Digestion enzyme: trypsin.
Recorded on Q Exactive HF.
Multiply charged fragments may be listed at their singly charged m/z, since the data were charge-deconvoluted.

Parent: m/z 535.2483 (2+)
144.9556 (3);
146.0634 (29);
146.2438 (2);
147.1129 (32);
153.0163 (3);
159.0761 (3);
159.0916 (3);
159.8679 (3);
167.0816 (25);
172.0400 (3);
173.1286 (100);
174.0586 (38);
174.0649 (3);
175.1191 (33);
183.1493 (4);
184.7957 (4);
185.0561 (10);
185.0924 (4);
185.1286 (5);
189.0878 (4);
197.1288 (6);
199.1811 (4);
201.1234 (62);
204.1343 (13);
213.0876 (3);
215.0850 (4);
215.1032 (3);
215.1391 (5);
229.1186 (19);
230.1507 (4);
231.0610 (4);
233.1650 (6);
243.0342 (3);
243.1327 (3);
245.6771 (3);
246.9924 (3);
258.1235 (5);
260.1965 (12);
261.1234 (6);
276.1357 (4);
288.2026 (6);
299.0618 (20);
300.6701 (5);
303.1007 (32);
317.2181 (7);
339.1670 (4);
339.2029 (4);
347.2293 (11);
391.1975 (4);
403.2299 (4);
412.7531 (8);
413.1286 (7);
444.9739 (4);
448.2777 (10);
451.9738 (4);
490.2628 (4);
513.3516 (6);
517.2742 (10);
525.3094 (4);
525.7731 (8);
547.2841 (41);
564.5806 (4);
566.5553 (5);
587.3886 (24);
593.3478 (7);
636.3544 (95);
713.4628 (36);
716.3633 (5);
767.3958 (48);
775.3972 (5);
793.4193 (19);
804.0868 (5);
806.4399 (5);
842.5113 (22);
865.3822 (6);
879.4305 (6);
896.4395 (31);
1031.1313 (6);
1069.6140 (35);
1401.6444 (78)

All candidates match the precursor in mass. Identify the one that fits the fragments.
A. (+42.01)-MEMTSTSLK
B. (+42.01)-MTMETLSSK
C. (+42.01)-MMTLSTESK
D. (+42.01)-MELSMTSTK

It's A: (+42.01)-MEMTSTSLK. Match counts for b and y ions: 9 for A, 3 for B, 4 for C and 5 for D.

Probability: 99%
Annotation: 146.0634 a1; 147.1129 y1; 174.0586 b1; 260.1965 y2; 303.1007 b2; 347.2293 y3; 448.2777 y4; 636.3544 y6; 767.3958 y7; 896.4395 y8